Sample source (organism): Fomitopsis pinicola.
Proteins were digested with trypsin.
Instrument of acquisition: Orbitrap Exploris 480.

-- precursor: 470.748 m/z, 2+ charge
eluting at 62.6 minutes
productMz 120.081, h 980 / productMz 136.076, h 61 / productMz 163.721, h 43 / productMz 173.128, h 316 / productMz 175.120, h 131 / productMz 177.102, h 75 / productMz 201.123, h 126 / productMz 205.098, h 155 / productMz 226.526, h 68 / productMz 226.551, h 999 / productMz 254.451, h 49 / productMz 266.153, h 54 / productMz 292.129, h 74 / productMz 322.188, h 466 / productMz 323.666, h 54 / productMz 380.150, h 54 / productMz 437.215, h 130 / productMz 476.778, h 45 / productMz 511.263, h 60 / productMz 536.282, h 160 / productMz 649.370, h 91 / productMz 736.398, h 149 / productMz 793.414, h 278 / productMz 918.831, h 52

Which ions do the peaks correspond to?
* 120.08 = immonium F
* 173.13 = internal SL-CO
* 175.12 = y1
* 177.10 = a2
* 201.12 = internal SL
* 205.10 = b2
* 292.13 = b3
* 322.19 = y2
* 437.22 = y3
* 536.28 = y4
* 649.37 = y5
* 736.40 = y6
* 793.41 = y7

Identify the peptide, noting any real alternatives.
* FGSLVDFR, probability 0.99

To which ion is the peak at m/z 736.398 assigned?
m/z 736.398 is due to y6, that is, the last 6 residues (SLVDFR), charge 1+.

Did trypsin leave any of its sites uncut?
No site was missed.